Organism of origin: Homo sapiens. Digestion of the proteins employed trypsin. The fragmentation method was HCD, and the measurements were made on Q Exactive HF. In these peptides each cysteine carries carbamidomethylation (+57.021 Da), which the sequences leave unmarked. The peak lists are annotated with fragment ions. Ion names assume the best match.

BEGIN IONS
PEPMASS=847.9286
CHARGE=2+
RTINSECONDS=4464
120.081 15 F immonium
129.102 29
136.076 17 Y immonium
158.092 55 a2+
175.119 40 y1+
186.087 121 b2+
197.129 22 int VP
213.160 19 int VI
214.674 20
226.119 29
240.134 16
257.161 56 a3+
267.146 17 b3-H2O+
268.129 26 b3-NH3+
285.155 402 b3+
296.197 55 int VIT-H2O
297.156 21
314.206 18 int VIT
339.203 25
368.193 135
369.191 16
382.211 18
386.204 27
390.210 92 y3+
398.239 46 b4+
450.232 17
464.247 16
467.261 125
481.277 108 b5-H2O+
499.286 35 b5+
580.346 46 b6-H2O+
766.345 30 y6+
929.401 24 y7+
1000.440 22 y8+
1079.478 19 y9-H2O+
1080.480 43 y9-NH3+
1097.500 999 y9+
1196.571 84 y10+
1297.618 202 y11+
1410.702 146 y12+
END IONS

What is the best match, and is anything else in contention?
NAVITVPAYFNDSQR
ID confidence: 99%

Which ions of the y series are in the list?
y1, y3, y6, y7, y8, y9, y10, y11 and y12.

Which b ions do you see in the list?
b2, b3, b4 and b5.

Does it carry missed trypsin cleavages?
No missed cleavages.